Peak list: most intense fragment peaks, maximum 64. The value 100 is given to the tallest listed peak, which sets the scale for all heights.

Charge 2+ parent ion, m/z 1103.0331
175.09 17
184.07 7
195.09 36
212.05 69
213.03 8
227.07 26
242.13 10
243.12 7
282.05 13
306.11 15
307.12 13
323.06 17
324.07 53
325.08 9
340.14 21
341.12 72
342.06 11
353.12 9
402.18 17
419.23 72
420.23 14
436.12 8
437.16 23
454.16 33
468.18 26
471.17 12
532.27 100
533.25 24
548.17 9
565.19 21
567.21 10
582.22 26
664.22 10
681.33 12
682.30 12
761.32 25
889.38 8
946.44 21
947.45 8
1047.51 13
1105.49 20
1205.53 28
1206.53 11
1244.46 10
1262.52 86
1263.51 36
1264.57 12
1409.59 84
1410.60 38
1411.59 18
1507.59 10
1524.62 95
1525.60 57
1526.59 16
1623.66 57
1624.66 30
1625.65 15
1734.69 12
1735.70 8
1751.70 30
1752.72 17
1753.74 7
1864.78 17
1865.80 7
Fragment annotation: 175.09 [y1], 184.07 [a2], 195.09 [b2-NH3], 212.05 [b2], 323.06 [b3-H2O], 324.07 [b3-NH3], 341.12 [b3], 402.18 [y3-NH3], 419.23 [y3], 420.23 [y3 isotope], 436.12 [b4-H2O], 437.16 [b4-NH3], 454.16 [b4], 532.27 [y4], 533.25 [y4 isotope], 565.19 [b5-NH3], 582.22 [b5], 664.22 [b6-NH3], 681.33 [b6], 761.32 [y7], 889.38 [y8], 946.44 [y9], 947.45 [y9 isotope], 1047.51 [y10], 1205.53 [y12], 1206.53 [y12 isotope], 1244.46 [y13-H2O], 1262.52 [y13], 1263.51 [y13 isotope], 1409.59 [y14], 1410.60 [y14 isotope], 1507.59 [y15-NH3], 1524.62 [y15], 1525.60 [y15 isotope], 1623.66 [y16], 1624.66 [y16 isotope], 1734.69 [y17-NH3], 1735.70 [y17-NH3 isotope], 1751.70 [y17], 1752.72 [y17 isotope], 1864.78 [y18]
Top hit: NPELQVDFGTGTGQGGDIPFR
How sure: 99%
Mods: none
Calculated monoisotopic mass: 2204.0498 Da
Mass error: +0.8 ppm
Backbone bonds with an ion: 15 of 20
Neutral mass: 2204.052 Da
Residues whose order the peaks leave open: N1-P2, T10-G11, G15-D17, P19-F20

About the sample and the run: Proteolysis: trypsin. MS/MS fragmentation: HCD. Expect fragment mass errors of up to 0.5 m/z.